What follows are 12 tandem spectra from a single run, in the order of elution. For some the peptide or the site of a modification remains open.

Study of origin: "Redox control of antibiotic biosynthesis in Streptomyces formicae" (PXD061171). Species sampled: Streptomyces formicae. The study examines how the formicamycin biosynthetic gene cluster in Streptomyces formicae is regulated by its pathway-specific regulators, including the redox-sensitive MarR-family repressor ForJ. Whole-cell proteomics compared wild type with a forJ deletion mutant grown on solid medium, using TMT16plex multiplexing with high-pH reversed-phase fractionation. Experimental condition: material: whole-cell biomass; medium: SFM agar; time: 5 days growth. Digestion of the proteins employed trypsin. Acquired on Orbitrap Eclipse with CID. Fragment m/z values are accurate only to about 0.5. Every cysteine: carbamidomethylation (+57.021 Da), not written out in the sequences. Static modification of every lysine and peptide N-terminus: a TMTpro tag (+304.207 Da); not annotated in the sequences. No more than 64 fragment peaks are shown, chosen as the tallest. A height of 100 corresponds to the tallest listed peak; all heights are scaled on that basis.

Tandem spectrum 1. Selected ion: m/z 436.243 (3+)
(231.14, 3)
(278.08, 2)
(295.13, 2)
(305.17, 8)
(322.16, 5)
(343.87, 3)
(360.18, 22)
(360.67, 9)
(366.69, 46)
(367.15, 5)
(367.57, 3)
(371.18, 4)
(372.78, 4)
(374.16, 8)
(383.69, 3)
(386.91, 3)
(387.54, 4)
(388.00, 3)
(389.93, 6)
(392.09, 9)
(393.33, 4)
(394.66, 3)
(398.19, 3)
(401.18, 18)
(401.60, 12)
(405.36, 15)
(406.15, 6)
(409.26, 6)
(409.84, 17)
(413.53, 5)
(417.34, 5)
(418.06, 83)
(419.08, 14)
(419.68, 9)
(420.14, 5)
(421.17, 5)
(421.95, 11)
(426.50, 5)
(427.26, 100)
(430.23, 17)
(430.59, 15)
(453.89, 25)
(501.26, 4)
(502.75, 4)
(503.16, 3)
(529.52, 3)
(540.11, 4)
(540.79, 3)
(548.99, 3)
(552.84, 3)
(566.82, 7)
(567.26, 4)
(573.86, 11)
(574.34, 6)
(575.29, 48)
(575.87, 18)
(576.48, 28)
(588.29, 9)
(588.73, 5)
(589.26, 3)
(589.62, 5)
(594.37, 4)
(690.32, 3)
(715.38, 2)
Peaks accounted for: 366.69 is b4++; 401.18 is b5-H2O++; 417.34 is y3; 430.23 is precursor-H2O+++; 575.29 is y5; 690.32 is y6
Plausible peptides: {"RGVDSANQR": 0.80, "something unlisted": 0.20}

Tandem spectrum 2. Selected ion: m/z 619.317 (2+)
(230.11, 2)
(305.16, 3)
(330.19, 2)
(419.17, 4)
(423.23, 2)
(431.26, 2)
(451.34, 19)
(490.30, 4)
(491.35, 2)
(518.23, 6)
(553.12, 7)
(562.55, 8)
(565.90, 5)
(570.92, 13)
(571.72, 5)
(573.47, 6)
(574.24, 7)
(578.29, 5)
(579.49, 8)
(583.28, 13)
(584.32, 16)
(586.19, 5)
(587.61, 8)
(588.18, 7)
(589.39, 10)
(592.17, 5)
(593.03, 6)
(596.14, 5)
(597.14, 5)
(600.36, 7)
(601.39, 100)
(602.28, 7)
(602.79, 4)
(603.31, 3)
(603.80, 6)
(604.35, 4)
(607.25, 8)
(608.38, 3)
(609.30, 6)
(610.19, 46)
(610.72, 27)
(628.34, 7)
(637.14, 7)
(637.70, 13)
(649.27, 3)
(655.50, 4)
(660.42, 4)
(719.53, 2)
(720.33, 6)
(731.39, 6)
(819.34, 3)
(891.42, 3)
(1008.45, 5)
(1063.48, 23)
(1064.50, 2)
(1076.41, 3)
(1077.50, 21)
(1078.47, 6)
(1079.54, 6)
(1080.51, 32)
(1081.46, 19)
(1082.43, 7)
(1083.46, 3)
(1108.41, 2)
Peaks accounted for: 330.19 is y3-NH3; 419.17 is b1; 518.23 is b2; 578.29 is y5; 589.39 is b3; 610.19 is precursor-H2O++; 649.27 is y6; 660.42 is b4; 720.33 is y7; 731.39 is b5; 819.34 is y8; 891.42 is b6; 1063.48 is b8; 1064.50 is b8 iso1
Plausible peptides: {"NVAAACGDR": 0.95}

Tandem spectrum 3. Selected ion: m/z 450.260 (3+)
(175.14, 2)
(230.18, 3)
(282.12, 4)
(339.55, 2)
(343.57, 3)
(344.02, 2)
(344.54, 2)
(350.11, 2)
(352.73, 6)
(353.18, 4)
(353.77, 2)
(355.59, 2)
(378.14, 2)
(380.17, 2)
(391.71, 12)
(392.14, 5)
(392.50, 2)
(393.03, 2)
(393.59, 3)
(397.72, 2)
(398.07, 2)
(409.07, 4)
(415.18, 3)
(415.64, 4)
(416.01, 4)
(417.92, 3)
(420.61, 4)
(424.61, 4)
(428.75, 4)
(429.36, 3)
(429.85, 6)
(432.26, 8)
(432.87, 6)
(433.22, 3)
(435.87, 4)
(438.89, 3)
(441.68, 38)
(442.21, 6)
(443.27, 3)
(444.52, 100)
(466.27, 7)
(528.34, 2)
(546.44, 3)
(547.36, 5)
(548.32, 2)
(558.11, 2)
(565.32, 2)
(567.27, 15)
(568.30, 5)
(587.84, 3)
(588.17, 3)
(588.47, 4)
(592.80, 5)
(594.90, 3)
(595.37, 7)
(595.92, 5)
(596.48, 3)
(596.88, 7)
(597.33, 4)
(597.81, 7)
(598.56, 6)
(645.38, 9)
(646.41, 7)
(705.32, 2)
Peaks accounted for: 175.14 is y1; 391.71 is b5++; 444.52 is precursor-H2O+++; 546.44 is b3; 567.27 is y5; 568.30 is y5 iso1; 645.38 is b4
Plausible peptides: {"IGAVHTYAGR": 0.50, "something unlisted": 0.50}

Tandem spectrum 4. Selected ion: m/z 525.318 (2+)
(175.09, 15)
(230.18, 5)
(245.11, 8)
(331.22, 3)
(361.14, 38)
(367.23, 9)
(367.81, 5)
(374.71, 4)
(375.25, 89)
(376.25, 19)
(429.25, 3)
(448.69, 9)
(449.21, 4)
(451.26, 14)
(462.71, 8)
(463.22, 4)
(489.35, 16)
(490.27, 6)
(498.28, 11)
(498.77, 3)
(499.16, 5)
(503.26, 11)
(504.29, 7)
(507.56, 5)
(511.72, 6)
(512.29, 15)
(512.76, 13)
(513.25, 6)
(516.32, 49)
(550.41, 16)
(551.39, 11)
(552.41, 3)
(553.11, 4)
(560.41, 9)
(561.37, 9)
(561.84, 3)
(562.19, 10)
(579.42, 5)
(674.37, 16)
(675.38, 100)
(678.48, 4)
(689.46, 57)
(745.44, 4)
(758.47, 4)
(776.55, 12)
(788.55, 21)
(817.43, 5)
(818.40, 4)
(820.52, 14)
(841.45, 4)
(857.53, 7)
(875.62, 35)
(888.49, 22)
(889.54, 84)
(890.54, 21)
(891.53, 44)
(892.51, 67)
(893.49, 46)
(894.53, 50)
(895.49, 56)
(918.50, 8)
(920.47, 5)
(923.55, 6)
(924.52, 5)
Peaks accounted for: 175.09 is y1; 375.25 is y3; 376.25 is b1; 489.35 is b2; 516.32 is precursor-H2O++; 560.41 is b3; 674.37 is y6; 675.38 is b4; 758.47 is b5-H2O; 776.55 is b5; 857.53 is b6-H2O; 875.62 is b6
Plausible peptides: {"ALADTVR": 0.75, "ALAEVSR": 0.10, "ALADSLR": 0.05}
Different peptides fit this precursor.

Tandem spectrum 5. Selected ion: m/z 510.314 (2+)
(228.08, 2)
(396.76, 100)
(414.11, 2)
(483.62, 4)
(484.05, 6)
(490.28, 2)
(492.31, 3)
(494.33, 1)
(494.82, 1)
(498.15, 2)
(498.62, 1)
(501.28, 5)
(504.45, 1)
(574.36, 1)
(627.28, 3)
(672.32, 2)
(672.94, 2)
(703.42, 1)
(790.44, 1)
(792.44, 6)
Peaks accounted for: no ion series assigned
Plausible peptides: not identified

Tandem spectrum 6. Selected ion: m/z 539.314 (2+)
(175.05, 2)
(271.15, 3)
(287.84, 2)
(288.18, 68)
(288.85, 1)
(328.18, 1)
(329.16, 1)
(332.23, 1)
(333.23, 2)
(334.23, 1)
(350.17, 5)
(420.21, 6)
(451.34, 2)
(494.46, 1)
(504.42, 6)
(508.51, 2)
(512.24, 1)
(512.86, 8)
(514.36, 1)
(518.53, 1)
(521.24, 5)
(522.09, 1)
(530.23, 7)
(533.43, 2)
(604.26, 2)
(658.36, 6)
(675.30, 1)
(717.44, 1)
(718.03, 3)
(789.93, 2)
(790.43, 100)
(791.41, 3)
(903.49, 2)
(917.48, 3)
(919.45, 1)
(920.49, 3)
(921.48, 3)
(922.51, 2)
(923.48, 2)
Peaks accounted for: 175.05 is y1; 271.15 is y2-NH3; 288.18 is y2; 420.21 is b1; 530.23 is precursor-H2O++; 658.36 is y6; 790.43 is b5; 791.41 is b5 iso1; 903.49 is b6
Plausible peptides: {"DLAADLR": 0.85, "something unlisted": 0.15}

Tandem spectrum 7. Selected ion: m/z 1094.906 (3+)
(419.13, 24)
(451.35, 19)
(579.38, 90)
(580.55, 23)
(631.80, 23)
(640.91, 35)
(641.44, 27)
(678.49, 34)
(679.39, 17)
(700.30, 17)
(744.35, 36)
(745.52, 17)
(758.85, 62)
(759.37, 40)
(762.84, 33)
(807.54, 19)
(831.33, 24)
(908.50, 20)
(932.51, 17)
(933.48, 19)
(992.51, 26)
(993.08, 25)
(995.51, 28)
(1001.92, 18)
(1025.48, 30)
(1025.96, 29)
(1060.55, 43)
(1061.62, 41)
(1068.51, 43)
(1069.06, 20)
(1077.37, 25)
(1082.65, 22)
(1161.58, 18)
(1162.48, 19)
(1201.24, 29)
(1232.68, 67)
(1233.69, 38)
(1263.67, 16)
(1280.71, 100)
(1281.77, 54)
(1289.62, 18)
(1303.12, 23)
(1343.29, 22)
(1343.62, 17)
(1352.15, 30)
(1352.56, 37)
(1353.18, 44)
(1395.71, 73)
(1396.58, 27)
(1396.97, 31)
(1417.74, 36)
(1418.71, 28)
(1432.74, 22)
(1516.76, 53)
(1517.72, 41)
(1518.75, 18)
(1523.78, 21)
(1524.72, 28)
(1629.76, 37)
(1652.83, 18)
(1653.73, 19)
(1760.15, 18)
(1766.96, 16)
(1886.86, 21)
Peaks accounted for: no ion series assigned
Plausible peptides: no peptide assigned

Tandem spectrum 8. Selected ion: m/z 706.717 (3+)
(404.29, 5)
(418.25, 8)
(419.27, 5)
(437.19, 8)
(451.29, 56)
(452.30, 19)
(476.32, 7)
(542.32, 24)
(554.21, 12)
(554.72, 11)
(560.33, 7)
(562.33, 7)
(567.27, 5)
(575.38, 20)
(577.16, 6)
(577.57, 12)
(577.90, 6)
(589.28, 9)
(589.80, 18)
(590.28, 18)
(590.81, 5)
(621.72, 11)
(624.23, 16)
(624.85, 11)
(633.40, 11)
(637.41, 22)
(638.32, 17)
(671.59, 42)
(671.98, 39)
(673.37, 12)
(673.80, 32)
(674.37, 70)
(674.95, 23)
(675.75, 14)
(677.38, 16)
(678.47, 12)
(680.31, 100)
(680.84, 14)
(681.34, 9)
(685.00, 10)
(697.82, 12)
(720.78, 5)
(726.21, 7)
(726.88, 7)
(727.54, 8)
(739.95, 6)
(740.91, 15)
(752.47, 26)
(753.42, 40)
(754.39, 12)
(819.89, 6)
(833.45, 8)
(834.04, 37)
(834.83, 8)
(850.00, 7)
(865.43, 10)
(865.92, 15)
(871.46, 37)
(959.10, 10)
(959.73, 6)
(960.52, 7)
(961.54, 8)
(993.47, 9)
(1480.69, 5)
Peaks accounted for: no ion series assigned
Plausible peptides: no peptide assigned

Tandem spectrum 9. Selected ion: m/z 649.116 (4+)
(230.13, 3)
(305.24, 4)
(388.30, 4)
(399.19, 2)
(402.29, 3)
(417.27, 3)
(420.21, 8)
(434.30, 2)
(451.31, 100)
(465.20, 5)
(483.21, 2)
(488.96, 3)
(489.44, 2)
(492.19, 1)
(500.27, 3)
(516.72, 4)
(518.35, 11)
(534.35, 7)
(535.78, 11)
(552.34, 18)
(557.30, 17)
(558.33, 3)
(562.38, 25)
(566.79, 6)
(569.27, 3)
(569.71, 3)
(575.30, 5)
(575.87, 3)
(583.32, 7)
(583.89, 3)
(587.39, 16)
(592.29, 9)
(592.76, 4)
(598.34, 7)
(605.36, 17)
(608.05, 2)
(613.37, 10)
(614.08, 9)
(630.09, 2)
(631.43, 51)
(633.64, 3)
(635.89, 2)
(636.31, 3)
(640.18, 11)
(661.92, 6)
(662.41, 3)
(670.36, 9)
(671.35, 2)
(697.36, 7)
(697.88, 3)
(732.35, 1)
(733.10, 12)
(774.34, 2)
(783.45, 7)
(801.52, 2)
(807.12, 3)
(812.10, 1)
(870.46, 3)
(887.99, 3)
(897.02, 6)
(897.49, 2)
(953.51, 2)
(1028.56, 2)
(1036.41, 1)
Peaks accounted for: no ion series assigned
Plausible peptides: unknown

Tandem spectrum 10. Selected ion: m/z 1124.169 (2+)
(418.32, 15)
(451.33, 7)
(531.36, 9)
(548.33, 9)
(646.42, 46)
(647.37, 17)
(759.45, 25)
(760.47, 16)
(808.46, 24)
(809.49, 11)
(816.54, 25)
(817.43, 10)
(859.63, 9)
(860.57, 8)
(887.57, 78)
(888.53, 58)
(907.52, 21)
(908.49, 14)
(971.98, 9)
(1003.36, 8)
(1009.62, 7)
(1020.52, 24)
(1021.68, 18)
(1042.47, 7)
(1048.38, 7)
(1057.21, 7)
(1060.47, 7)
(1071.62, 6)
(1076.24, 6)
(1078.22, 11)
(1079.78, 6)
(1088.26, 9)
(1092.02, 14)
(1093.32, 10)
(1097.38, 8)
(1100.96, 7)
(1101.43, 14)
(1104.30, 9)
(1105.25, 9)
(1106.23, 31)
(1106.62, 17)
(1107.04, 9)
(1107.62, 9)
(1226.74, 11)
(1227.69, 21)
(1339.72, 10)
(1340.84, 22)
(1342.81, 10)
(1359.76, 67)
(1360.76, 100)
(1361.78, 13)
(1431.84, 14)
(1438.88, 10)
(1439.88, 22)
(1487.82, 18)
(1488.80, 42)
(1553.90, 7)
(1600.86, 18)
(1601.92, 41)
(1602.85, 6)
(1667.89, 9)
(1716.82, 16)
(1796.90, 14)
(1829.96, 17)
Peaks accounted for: no ion series assigned
Plausible peptides: unidentified

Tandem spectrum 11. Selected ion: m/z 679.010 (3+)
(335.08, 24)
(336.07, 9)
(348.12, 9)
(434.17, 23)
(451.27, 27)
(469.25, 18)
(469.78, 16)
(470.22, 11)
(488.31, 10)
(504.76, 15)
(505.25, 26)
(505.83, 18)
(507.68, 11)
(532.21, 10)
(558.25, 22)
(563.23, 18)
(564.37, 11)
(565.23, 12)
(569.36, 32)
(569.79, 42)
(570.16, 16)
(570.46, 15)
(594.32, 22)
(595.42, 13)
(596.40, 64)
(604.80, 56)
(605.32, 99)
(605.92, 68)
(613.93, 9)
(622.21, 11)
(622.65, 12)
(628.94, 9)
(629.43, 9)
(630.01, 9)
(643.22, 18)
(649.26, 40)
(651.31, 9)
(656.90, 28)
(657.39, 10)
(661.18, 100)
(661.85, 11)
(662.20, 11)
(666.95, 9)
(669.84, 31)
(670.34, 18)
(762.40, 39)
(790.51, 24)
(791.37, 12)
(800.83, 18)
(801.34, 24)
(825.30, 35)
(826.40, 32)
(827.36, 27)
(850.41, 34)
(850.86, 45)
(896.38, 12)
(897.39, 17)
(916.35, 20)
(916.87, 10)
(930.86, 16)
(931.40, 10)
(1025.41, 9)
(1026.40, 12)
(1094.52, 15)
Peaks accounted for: no ion series assigned
Plausible peptides: unknown

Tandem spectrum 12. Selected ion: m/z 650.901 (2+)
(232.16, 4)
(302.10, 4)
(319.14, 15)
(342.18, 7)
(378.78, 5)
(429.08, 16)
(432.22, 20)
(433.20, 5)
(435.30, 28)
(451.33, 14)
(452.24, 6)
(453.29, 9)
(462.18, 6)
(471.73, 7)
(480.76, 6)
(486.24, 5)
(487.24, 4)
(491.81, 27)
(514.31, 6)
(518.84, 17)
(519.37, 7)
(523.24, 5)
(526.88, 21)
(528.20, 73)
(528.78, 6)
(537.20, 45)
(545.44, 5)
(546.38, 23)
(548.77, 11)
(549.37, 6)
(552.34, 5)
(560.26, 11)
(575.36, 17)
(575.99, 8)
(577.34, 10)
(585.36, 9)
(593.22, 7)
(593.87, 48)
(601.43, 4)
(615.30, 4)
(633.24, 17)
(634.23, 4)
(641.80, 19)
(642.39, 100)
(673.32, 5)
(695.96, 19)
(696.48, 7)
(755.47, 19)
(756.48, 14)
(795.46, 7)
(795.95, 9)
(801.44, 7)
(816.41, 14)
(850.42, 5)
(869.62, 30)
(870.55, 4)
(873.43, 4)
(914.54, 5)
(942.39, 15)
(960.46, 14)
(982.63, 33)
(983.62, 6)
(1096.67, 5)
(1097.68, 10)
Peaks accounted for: no ion series assigned
Plausible peptides: not identified